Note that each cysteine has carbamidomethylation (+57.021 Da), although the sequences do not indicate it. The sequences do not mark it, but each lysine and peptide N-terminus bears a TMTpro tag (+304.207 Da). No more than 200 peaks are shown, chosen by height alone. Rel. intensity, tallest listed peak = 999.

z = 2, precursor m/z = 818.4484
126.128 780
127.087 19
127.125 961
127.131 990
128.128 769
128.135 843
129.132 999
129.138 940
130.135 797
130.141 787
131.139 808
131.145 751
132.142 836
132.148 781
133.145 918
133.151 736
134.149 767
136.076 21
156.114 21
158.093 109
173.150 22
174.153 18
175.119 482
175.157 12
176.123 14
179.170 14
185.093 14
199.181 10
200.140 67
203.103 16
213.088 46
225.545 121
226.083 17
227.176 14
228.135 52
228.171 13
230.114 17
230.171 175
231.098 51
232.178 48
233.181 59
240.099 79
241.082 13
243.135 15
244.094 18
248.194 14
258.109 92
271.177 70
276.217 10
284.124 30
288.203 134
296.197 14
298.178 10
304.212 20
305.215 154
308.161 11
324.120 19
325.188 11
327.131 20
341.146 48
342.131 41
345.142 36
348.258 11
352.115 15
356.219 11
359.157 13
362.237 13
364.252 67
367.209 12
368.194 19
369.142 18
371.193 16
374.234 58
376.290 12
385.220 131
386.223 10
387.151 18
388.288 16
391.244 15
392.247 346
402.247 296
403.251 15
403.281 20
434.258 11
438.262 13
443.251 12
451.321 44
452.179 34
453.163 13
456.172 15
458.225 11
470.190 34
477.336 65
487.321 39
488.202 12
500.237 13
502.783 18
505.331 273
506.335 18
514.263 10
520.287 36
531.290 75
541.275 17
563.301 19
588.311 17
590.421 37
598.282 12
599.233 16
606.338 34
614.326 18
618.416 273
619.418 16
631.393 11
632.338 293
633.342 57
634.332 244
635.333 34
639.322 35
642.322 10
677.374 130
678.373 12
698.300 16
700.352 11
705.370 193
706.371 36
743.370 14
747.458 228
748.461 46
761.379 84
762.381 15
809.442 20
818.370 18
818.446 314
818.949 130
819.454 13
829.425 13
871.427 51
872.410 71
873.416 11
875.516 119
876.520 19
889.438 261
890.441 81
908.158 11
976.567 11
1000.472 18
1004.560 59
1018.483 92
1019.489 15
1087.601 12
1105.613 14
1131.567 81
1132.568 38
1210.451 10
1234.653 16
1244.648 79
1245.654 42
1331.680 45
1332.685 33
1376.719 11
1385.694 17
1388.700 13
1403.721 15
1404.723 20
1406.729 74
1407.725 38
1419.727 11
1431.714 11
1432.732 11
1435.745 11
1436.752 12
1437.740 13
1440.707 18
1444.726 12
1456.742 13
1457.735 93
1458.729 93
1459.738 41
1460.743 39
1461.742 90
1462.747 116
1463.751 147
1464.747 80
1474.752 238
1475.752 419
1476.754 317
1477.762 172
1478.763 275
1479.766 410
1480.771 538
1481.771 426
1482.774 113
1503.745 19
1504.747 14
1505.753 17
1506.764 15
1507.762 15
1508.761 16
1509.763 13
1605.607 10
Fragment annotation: 129.132 reporter ion, 127.131 reporter ion, 127.125 reporter ion, 129.138 reporter ion, 133.145 reporter ion, 128.135 reporter ion, 132.142 reporter ion, 131.139 reporter ion, 130.135 reporter ion, 130.141 reporter ion, 132.148 reporter ion, 126.128 reporter ion, 128.128 reporter ion, 134.149 reporter ion, 131.145 reporter ion, 133.151 reporter ion, 175.119 y1, 392.247 b1, 818.446 parent++, 402.247 y3, 632.338 y5, 505.331 b2, 618.416 b3, 889.438 y7, 747.458 b4, 305.215 cleaved tag, 288.203 y2, 385.220 y3-NH3, 818.949 parent++ M+1, 875.516 b5, 158.093 y1-NH3, 1018.483 y8, 258.109 internal-EQ, 761.379 y6, 1131.567 y9, 890.441 y7 M+1, 240.099 internal-EQ-H2O, 1244.648 y10, 531.290 y4, 872.410 y7-NH3, 271.177 y2-NH3, 200.140 internal-NL-CO, 364.252 a1, 477.336 a2, 1004.560 b6, 633.342 y5 M+1, 228.135 internal-NL, 871.427 y7-H2O, 231.098 internal-ET, 341.146 internal-QET-H2O, 213.088 internal-ET-H2O, 748.461 b4 M+1, 1245.654 y10 M+1, 487.321 b2-H2O, 1132.568 y9 M+1, 590.421 a3, 345.142 internal-TEN, 327.131 internal-TEN-H2O, 809.442 parent-H2O++, 876.520 b5 M+1, 244.094 internal-EN, 1000.472 y8-H2O, 614.326 y5-H2O, 387.151 internal-EQE, 506.335 b2 M+1, 369.142 internal-EQE-H2O, 226.083 internal-EN-H2O, 230.114 internal-EQ-CO, 619.418 b3 M+1, 371.193 internal-LEQ, 1234.653 b8, 203.103 internal-ET-CO, 243.135 internal-LE, 762.381 y6 M+1, 403.251 y3 M+1, 1019.489 y8 M+1, 176.123 y1 M+1, 227.176 internal-LL, 1105.613 b7, 743.370 y6-H2O, 500.237 internal-LEQE, 819.454 parent++ M+2, 359.157 internal-QET, 1087.601 b7-H2O, 488.202 internal-EQET, 458.225 internal-TENL, 873.416 y7-NH3 M+1, 308.161 y5-NH3++, 976.567 a6, 356.219 internal-LLE, 199.181 internal-LL-CO, 386.223 y3-NH3 M+1, 514.263 y4-NH3
Shortlist: {"SLLEQETENLR": 0.99}
Formula: C63[13C]7H119N17[15N]2O25
Mass error: +1.4 ppm
Bonds covered: 10 of 10
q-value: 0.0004
Observed mass: 1634.882 Da

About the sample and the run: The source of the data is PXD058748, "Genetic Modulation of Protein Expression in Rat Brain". Taxon: Rattus norvegicus. Sample details: material: whole brain. The peptides come from proteins digested with trypsin. Instrument used: Orbitrap Fusion. Fragmentation used: HCD.